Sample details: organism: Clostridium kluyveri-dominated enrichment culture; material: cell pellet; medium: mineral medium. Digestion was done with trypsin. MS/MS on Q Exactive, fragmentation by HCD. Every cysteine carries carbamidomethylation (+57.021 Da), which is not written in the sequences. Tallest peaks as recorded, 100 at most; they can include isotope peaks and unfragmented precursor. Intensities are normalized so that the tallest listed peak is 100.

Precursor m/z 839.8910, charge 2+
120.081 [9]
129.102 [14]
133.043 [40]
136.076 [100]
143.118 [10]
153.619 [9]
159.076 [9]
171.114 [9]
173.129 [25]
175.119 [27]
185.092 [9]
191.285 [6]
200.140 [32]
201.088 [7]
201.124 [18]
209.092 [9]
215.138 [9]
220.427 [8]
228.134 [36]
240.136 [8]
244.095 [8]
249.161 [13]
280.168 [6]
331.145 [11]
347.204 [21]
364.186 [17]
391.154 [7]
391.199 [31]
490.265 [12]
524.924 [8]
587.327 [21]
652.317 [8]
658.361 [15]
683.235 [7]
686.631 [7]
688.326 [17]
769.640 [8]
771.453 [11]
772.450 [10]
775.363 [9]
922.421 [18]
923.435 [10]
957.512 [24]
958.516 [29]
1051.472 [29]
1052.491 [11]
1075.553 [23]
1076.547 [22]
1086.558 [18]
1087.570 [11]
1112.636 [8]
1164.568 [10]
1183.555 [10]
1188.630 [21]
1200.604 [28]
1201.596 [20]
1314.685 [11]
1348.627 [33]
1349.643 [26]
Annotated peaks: y1 175.119, y3 347.204, y6 688.326, y7 775.363, y8 922.421, y9 1051.472, y10 1164.568, y12 1348.627, b2 171.114, b3 331.145, a2 143.118, immonium F 120.081, immonium C(cam) 133.043
Peptide: GLCPSIEFSPEDATR - 0.99
Modifications: only the fixed ones; Elemental formula: C71H111N19O26S; Calculated monoisotopic mass: 1677.7668 Da; Precursor mass error: +0.4 ppm; Backbone bonds with an ion: 9 of 14; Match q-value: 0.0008; Precursor neutral mass: 1677.767 Da